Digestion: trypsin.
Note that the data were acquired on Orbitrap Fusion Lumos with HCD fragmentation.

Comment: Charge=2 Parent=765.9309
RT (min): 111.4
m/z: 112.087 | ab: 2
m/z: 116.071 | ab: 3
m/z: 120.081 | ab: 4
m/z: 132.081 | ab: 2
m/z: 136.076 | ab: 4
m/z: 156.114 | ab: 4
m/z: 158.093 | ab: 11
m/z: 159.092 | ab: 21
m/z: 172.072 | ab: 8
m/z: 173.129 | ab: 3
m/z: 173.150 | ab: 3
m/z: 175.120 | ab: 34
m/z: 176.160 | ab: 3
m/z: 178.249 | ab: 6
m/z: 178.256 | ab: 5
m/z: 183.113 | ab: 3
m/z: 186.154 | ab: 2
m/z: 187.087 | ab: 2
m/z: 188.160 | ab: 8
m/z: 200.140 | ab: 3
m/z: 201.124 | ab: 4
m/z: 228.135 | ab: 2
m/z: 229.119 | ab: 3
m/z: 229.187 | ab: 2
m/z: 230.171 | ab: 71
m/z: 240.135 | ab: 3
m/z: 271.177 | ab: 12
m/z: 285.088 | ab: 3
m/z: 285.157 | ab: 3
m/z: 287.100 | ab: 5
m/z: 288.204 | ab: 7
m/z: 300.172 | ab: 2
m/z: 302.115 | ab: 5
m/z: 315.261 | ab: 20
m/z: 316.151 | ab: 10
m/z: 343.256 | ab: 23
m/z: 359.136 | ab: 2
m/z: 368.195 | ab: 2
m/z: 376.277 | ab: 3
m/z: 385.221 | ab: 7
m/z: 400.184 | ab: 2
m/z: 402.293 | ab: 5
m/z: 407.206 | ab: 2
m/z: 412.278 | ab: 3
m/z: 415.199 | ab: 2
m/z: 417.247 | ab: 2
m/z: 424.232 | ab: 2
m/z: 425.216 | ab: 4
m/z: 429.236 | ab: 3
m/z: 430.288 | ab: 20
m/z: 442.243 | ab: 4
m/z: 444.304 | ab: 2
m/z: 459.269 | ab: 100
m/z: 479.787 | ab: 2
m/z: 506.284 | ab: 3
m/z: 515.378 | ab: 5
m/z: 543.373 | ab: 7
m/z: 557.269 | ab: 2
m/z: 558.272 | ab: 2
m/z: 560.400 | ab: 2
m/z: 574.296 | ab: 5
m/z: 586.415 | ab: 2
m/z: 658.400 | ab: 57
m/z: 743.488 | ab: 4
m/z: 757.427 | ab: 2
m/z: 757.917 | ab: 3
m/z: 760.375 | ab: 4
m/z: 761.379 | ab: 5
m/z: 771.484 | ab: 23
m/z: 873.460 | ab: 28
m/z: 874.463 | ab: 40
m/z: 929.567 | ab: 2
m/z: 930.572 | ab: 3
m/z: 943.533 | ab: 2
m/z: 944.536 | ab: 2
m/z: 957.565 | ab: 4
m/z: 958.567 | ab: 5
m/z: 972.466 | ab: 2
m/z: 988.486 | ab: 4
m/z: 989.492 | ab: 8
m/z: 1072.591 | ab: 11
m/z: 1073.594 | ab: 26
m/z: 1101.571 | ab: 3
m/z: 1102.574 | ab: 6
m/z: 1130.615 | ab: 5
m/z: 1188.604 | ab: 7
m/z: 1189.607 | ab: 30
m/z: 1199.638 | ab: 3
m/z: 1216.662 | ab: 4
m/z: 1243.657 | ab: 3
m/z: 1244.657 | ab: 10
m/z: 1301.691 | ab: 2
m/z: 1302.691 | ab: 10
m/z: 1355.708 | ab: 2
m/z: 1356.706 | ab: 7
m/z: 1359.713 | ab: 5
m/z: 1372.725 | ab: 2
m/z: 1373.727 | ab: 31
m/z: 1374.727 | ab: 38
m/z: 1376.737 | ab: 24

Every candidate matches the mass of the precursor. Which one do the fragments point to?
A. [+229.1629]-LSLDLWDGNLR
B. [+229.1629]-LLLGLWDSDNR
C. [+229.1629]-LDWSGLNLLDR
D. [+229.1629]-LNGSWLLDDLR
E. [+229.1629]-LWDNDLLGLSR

Answer A: [+229.1629]-LSLDLWDGNLR.

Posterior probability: 99%
Assigned peaks: 175.120 y1+; 288.204 y2+; 459.269 y4+; 574.296 y5+; 760.375 y6+; 873.460 y7+; 988.486 y8+; 1101.571 y9+; 1188.604 y10+; 343.256 b1+; 430.288 b2+; 543.373 b3+; 658.400 b4+; 771.484 b5+; 957.565 b6+; 1072.591 b7+; 1243.657 b9+; 158.093 y1-NH3+; 271.177 y2-NH3+; 385.221 y3-NH3+; 442.243 y4-NH3+; 557.269 y5-NH3+; 412.278 b2-H2O+; 315.261 a1+; 402.293 a2+; 515.378 a3+; 743.488 a5+; 929.567 a6+; 172.072 internal-GN; 173.129 internal-SL-CO; 183.113 internal-SL-H2O; 200.140 internal-NL-CO; 201.124 internal-SL; 228.135 internal-NL; 229.119 internal-LD; 285.157 internal-GNL; 287.100 internal-DGN; 300.172 internal-LW; 302.115 internal-WD; 316.151 internal-SLD; 359.136 internal-WDG; 400.184 internal-DGNL; 415.199 internal-DLW; 429.236 internal-SLDL; 112.087 imm. R-NH3; 159.092 imm. W; 230.171 cleaved tag; 958.567 b6+ isotope